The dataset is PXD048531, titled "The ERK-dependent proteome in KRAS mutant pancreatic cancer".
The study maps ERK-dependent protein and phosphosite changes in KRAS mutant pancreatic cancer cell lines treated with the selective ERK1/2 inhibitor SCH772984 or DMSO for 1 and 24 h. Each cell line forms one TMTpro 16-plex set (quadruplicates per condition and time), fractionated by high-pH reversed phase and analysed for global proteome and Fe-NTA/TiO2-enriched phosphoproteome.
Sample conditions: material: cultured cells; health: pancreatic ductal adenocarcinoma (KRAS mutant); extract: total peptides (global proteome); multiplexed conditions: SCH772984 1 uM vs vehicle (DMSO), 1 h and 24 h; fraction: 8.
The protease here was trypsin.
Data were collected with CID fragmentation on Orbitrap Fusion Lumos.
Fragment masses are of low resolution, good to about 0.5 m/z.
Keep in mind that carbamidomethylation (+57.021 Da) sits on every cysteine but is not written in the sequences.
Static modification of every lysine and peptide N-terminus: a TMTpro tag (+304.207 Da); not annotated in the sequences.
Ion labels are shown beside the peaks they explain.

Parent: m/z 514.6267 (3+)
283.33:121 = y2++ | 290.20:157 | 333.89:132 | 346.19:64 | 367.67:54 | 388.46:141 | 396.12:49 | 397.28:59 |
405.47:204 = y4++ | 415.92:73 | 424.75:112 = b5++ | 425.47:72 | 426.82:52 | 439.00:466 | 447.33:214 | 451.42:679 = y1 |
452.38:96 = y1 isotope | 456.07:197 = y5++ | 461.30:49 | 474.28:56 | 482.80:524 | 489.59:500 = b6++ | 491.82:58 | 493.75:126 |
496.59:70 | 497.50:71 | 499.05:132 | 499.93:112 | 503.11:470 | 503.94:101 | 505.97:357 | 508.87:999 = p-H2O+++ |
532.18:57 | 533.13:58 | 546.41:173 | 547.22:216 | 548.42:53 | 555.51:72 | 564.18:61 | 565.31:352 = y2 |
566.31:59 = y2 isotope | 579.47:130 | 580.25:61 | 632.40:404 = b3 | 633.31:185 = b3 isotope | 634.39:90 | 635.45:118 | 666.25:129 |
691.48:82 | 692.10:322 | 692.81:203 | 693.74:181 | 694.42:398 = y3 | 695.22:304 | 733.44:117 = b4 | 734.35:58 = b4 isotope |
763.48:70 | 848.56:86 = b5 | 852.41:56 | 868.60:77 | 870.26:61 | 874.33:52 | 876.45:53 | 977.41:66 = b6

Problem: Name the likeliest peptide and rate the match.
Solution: EVVTDENK (confidence 0.99)

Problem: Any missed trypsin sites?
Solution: None were missed.